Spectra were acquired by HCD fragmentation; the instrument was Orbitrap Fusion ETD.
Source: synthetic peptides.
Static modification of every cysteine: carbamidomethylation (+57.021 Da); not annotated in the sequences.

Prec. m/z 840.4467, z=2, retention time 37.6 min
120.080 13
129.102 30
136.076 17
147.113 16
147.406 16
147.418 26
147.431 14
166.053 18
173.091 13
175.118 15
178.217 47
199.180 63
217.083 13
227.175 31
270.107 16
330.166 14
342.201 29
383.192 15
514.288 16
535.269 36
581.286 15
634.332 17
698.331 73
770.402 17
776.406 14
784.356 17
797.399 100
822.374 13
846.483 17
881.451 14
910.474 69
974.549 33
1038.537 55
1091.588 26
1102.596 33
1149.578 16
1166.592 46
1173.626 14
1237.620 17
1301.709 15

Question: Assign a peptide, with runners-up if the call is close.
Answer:
- LLDTAQQIVYRNVM[Oxidation] - 99%

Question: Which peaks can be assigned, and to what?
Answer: 797.399 is y6, 698.331 is y5, 910.474 is y7, 199.180 is a2, 1038.537 is y8, 1166.592 is y9, 535.269 is y4, 1102.596 is y9-CH4SO, 974.549 is y8-CH4SO, 227.175 is b2, 342.201 is b3, 166.053 is y1, 1237.620 is y10, 634.332 is y5-CH4SO, 136.076 is imm. Y, 770.402 is b7, 846.483 is y7-CH4SO, 514.288 is b5, 1149.578 is y9-NH3, 1301.709 is b11, 1173.626 is y10-CH4SO, 330.166 is internal-LDT, 217.083 is internal-DT, 173.091 is internal-TA

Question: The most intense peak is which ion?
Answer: m/z 797.399 = y6; the last 6 residues (VYRNVM), charge 1+.

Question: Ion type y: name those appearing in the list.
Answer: y1, y4, y5, y6, y7, y8, y9 and y10.

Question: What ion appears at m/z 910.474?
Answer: m/z: 910.474 | Ion: y7 | Description: the last 7 residues (IVYRNVM), charge 1+

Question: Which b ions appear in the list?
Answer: b2, b3, b5, b7 and b11.